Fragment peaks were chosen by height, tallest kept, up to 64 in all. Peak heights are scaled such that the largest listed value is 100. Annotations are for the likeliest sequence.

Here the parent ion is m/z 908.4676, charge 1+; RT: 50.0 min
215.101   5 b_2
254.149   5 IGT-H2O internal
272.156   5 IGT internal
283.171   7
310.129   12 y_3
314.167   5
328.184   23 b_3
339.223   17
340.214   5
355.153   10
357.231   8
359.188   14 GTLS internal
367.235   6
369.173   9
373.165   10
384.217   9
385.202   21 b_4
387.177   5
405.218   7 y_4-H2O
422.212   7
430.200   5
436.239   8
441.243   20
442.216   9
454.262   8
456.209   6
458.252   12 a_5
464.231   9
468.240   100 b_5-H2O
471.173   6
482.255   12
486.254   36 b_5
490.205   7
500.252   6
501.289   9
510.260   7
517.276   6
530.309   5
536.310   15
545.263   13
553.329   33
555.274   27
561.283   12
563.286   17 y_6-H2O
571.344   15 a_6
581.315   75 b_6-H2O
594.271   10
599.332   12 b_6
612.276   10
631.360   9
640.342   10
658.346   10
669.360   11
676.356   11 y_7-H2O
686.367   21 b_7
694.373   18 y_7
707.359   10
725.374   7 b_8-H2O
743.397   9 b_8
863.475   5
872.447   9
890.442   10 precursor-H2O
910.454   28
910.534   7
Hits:
#1 DVIGTLSGF | 0.99
PTMs: none | Calculated mass: 907.4651 Da | Precursor error: -5.3 ppm | Backbone bonds with an ion: 7 of 8 | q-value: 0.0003 | Protein: Magnesium transporter NIPA2 (NIPA2, Q8N8Q9) | Protein positions: 278-286

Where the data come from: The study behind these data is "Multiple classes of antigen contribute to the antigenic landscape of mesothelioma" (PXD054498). Sample from Homo sapiens. Sample details: material: pleural effusion cells; clinical group: epithelioid malignant pleural mesothelioma; extract: HLA class I peptides (W6/32 immunoprecipitation). Enzyme field: none; sample not digested. Instrument used: Bruker Daltonics timsTOF series.